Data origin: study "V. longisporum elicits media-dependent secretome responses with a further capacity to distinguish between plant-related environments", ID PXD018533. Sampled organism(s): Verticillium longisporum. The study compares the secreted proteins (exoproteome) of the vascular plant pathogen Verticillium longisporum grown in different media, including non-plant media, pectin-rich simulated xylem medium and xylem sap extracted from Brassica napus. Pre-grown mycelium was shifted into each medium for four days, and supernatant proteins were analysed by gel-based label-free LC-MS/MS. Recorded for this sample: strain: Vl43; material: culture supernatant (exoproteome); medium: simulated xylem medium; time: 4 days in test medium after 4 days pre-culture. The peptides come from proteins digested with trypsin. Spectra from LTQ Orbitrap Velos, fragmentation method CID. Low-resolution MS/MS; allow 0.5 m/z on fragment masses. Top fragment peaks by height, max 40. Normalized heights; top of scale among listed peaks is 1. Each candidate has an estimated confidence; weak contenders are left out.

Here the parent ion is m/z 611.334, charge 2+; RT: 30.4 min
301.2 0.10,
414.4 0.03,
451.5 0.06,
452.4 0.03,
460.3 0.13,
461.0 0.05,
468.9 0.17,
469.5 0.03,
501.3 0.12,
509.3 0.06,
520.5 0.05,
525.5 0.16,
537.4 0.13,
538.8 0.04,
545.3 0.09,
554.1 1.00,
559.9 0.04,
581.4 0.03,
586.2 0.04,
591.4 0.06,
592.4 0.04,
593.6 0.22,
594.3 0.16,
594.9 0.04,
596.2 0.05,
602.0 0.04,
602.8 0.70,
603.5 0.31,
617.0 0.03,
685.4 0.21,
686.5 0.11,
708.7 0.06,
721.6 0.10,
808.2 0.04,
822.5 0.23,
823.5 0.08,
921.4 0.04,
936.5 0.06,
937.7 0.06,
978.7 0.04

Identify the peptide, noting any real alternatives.
DGINHALSLGPK - 99%

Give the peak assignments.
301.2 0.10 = y3,
414.4 0.03 = y4,
451.5 0.06 = ?,
452.4 0.03 = ?,
460.3 0.13 = ?,
461.0 0.05 = ?,
468.9 0.17 = y9^2,
469.5 0.03 = ?,
501.3 0.12 = y5,
509.3 0.06 = a5,
520.5 0.05 = ?,
525.5 0.16 = y10^2,
537.4 0.13 = b5,
538.8 0.04 = ?,
545.3 0.09 = ?,
554.1 1.00 = y11^2,
559.9 0.04 = ?,
581.4 0.03 = ?,
586.2 0.04 = ?,
591.4 0.06 = ?,
592.4 0.04 = ?,
593.6 0.22 = ?,
594.3 0.16 = ?,
594.9 0.04 = ?,
596.2 0.05 = ?,
602.0 0.04 = ?,
602.8 0.70 = precursor-H2O^2,
603.5 0.31 = ?,
617.0 0.03 = ?,
685.4 0.21 = y7,
686.5 0.11 = y7 isotope,
708.7 0.06 = ?,
721.6 0.10 = b7,
808.2 0.04 = ?,
822.5 0.23 = y8,
823.5 0.08 = y8 isotope,
921.4 0.04 = b9,
936.5 0.06 = y9,
937.7 0.06 = ?,
978.7 0.04 = ?

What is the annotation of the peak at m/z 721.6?
The ion b7 accounts for m/z 721.6: the first 7 residues (DGINHAL), charge 1+.

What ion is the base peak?
m/z 554.1 is identified as y11^2, representing the last 11 residues (GINHALSLGPK), charge 2+.

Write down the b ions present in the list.
b5, b7 and b9.

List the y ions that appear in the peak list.
y3, y4, y5, y7, y8, y9, y10 and y11.